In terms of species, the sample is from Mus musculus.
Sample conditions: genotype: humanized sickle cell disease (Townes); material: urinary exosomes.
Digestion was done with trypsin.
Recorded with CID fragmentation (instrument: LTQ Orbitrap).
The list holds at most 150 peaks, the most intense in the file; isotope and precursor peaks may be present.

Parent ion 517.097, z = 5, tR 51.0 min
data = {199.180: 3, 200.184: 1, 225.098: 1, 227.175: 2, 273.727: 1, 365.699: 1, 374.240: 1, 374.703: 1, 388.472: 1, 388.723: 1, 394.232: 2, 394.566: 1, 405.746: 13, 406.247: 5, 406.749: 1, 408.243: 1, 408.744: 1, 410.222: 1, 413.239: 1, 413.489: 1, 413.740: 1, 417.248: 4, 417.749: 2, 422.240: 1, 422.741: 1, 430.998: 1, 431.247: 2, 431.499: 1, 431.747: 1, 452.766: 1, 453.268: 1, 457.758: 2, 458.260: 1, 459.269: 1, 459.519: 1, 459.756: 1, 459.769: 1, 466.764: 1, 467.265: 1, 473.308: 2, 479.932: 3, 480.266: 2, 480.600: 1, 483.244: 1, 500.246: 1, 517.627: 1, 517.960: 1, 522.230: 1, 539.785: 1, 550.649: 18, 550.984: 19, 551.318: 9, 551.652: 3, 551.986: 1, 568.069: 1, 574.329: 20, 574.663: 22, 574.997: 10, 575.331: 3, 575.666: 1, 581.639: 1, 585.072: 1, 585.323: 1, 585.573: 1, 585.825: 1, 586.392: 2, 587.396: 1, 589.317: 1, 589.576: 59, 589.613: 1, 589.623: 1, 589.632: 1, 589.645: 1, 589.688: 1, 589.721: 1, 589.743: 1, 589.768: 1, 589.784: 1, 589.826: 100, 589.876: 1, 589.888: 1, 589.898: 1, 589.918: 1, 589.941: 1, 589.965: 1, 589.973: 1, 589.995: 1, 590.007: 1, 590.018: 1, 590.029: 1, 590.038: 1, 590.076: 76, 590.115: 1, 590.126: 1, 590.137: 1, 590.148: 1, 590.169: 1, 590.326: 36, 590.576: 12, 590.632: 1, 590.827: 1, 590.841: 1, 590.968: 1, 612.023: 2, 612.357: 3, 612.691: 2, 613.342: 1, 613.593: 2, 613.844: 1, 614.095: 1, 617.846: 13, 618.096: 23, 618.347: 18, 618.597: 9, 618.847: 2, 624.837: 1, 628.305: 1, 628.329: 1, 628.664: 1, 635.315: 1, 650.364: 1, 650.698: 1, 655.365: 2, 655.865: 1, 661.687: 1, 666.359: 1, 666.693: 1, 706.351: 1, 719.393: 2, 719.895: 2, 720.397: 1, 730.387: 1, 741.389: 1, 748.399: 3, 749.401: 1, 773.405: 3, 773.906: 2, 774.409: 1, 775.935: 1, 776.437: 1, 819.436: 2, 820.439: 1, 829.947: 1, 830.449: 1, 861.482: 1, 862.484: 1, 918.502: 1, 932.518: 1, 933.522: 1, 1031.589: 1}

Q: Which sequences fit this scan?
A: ILSRYDIAVIQEVRDSHLVAVGK
Estimated probability: 99%

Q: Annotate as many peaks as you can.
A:
a2: 199.180
a2 isotope: 200.184
b2: 227.175
b6-H2O 2+: 365.699
y4: 374.240
b6 2+: 374.703
y11 3+: 394.232
y11 3+ isotope: 394.566
y8 2+: 405.746
y8 2+ isotope: 406.247
y8 2+ 2nd isotope: 406.749
b7-H2O 2+: 422.240
b7-H2O 2+ isotope: 422.741
b7 2+: 431.247
b7 2+ isotope: 431.747
b8-H2O 2+: 457.758
b8-H2O 2+ isotope: 458.260
b8 2+: 466.764
b8 2+ isotope: 467.265
y5: 473.308
y13 3+: 479.932
y13 3+ isotope: 480.266
y13 3+ 2nd isotope: 480.600
EVRD internal: 500.246
SRYD internal: 522.230
y15 3+: 550.649
y15 3+ isotope: 550.984
y15 3+ 2nd isotope: 551.318
y15 3+ 3rd isotope: 551.652
y16 3+: 574.329
y16 3+ isotope: 574.663
y16 3+ 2nd isotope: 574.997
y16 3+ 3rd isotope: 575.331
y6: 586.392
y6 isotope: 587.396
y11 2+: 590.841
y17 3+: 612.023
y17 3+ isotope: 612.357
y17 3+ 2nd isotope: 612.691
y18 3+: 650.364
y18 3+ isotope: 650.698
y12 2+: 655.365
y12 2+ isotope: 655.865
y13 2+: 719.393
y13 2+ isotope: 719.895
y13 2+ 2nd isotope: 720.397
b6-H2O: 730.387
b6: 748.399
b6 isotope: 749.401
y14 2+: 775.935
y14 2+ isotope: 776.437
b7: 861.482
b7 isotope: 862.484
b8: 932.518
b8 isotope: 933.522
b9: 1031.589

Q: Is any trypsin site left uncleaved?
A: missed=2; after R4 and R14.

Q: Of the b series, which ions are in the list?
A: b2, b6, b7, b8 and b9.

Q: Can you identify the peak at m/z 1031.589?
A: m/z: 1031.589 | Ion: b9 | Description: the first 9 residues (ILSRYDIAV), charge 1+